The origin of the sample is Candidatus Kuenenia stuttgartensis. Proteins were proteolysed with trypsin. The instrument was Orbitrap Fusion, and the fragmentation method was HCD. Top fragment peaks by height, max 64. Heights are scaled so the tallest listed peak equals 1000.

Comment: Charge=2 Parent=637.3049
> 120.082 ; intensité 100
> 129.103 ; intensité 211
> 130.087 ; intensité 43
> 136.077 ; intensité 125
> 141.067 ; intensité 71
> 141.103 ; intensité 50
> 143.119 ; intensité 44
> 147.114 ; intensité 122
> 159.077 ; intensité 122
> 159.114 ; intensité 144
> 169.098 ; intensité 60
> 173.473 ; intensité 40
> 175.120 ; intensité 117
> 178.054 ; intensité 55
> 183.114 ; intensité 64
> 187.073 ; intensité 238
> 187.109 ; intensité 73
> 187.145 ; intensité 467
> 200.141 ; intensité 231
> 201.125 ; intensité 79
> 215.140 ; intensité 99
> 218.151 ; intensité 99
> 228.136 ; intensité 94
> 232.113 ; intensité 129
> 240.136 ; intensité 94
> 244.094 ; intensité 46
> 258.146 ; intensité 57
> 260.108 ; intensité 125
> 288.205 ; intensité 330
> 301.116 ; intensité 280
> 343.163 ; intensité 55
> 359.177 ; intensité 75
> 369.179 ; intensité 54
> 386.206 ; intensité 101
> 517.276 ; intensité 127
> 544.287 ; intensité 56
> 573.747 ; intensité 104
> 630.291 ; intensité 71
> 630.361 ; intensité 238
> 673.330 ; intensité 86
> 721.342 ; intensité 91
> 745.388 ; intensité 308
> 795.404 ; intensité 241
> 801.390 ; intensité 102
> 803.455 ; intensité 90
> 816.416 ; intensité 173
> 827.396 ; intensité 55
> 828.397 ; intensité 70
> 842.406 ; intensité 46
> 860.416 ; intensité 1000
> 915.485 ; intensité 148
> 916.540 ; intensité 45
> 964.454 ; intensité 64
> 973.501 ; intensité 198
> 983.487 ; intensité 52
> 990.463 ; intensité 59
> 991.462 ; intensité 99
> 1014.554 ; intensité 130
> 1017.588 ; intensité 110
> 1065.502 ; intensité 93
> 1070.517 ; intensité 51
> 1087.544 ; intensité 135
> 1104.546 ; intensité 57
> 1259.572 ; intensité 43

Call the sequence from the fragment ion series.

The precursor is at m/z 637.3049, its charge is 2+, and its neutral mass is 1272.595 Da.

y ladder, starting at 19.018 for water plus a proton, read from the C-terminus:
y1 175.120: +156.102 = R
y2 288.205: +113.085 = L/I
y4 517.276: +229.071 = a gap that may be D + N (this step gives no order)
y5 630.361: +113.085 = L/I
y6 745.388: +115.027 = D
y7 860.416: +115.028 = D
y8 973.501: +113.085 = L/I
y9 1087.544: +114.043 = N
Last y ion to MH+: 186.06 = a gap that may be A + D, or E + G (this step gives no order)

b series (read from the N-terminus; start 1.007, a proton):
b(n) 187.073: +186.066 = a gap that may be W, or A + D, or E + G (this step gives no order)
b(n) 301.116: +114.043 = N

Result: [186.066 Da]NLDDL[229.071 Da]LR, incomplete where a mass is shown. L = Leu or Ile.

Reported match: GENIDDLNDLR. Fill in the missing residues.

186.066 = GE (calculated 186.064)
229.071 = ND (calculated 229.070)
The peptide's calculated mass is 1272.595 Da.

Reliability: firm, 99%
Peak assignments: 159.077 -> a2, 175.120 -> y1, 187.073 -> b2, 288.205 -> y2, 301.116 -> b3, 343.163 -> internal NID, 386.206 -> y3-NH3, 517.276 -> y4, 630.361 -> y5, 745.388 -> y6, 842.406 -> y7-H2O, 860.416 -> y7, 973.501 -> y8, 1070.517 -> y9-NH3, 1087.544 -> y9